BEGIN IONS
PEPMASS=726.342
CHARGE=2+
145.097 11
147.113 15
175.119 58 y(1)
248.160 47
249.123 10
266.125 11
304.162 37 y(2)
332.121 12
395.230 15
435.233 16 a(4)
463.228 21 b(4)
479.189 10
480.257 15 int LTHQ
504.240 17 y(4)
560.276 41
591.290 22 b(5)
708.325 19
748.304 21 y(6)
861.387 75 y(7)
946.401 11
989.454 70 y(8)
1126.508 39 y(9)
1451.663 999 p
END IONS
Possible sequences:
1. [Gln->pyro-Glu]-QLTHQLEDAEER [99%]
Modifications: cyclisation to pyroglutamate on the N-terminus
Formula: C60H94N18O24
Explained intensity: 87%
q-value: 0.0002
Measured neutral mass: 1450.669 Da
Order taken from the database: Q1-T3, E7-D8, A9-E10

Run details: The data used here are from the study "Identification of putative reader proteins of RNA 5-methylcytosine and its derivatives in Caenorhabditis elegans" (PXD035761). This sample is of Caenorhabditis elegans origin. Whole-worm lysate pulldown with biotinylated modified RNA baits; TCEP reduction, iodoacetamide alkylation, Lys-C/trypsin digestion, C18 desalting; nano RP-LC (50 cm EASY-Spray C18, 4 h gradient) on Q Exactive, DDA top-15 HCD; MaxQuant, iBAQ. Conditions of this sample: material: whole worm lysate, RNA bait pulldown; time: gravid adult; medium: NGM plates with E. coli HB101. The proteins had been digested by trypsin. Mass spectrometer: Q Exactive. Where isotope peaks gave a fragment's charge, it was converted to its singly charged m/z.